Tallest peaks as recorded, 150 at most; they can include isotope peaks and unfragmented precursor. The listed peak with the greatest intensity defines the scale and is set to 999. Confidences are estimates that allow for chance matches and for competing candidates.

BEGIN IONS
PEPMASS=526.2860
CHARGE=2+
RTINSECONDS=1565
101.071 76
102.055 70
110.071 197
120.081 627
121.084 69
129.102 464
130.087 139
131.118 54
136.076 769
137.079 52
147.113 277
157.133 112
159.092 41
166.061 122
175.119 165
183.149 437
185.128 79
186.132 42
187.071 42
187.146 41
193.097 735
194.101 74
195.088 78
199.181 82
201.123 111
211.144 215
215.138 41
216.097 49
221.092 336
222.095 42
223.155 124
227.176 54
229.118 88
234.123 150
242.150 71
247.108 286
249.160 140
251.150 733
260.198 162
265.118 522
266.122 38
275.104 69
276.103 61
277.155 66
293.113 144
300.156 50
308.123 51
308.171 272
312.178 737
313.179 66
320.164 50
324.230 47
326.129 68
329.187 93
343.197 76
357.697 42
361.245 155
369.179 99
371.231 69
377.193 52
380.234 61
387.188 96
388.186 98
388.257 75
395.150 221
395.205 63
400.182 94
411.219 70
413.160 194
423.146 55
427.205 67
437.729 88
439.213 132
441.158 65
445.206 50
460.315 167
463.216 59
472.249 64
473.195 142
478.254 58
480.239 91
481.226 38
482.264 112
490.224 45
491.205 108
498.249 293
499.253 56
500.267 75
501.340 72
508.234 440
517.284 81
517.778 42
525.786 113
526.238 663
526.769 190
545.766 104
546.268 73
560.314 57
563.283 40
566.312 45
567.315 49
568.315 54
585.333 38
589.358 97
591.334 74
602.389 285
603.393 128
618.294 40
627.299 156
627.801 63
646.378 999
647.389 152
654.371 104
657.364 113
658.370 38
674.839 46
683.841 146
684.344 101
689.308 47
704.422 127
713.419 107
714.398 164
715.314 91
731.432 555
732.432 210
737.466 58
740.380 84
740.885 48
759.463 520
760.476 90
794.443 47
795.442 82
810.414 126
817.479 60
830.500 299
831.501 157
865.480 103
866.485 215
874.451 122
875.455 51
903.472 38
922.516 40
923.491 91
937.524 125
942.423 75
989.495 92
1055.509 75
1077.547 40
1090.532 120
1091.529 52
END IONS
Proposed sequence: EYLGEVTIK (confident)
Mods: none | Elemental formula: C48H78N10O16 | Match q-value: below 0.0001 | Species: Cellulophaga lytica
Annotation: a1 102.055 | y1-H2O 129.102 | y1-NH3 130.087 | immonium Y 136.076 | immonium Y iso1 137.079 | y1 147.113 | y2 260.198 | a2 265.118 | a2 iso1 266.122 | b2-H2O 275.104 | b2 293.113 | internal LGE 300.156 | y3 361.245 | y7-H2O++ 371.231 | y7++ 380.234 | internal GEVT 387.188 | b3-H2O 388.186 | b4-H2O 445.206 | y4 460.315 | b4 463.216 | prec-H2O++ 517.284 | prec-NH3++ 517.778 | y5 589.358 | y6 646.378 | y7 759.463

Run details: Species in the dataset: Cellulophaga lytica and Pseudosulfitobacter pseudonitzschiae. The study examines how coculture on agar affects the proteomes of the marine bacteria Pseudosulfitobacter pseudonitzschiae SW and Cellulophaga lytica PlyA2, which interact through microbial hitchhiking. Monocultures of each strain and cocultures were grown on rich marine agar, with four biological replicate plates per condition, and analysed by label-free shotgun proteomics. Recorded for this sample: material: cells from agar colonies; medium: RMAR agar (1.2% agar). The proteins were cleaved with trypsin. Peptides were fragmented with HCD and the spectra were recorded on Orbitrap Exploris 480.